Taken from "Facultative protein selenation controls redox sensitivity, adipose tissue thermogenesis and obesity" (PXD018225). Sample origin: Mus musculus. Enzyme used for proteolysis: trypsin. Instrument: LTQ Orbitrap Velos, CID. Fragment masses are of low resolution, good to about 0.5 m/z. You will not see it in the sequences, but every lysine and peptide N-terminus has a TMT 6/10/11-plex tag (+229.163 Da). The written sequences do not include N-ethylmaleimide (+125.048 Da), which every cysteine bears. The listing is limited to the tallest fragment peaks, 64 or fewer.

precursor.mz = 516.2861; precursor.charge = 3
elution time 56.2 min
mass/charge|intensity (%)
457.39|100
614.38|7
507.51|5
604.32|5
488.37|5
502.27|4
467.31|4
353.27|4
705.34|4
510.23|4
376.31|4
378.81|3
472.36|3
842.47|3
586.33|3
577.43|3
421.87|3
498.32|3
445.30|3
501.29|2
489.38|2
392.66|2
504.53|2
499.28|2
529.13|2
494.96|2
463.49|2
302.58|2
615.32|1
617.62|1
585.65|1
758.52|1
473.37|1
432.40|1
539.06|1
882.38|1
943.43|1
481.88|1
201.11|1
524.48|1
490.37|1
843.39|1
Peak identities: 376.31 = y(1) +K; 604.32 = y(2) +C; 705.34 = y(3) +T; 353.27 = y(3)++; 467.31 = y(4)++ +C; 501.29 = b(3) +TVA; 614.38 = b(4) +L; 842.47 = b(5) +C; 421.87 = b(5)++; 472.36 = b(6)++ +T; 577.43 = b(7)-H2O++; 510.23 = p-H2O+++; 615.32 = b(4) isotope; 843.39 = b(5) isotope
Leading candidate: TVALCTCK [almost certain]
Calculated monoisotopic mass: 1545.8301 Da
Backbone bonds with an ion: 5 of 7
From protein: CDGSH iron-sulfur domain-containing protein 3, mitochondrial (Cisd3, B1AR13)
Species: Mus musculus
Precursor neutral mass: 1545.836 Da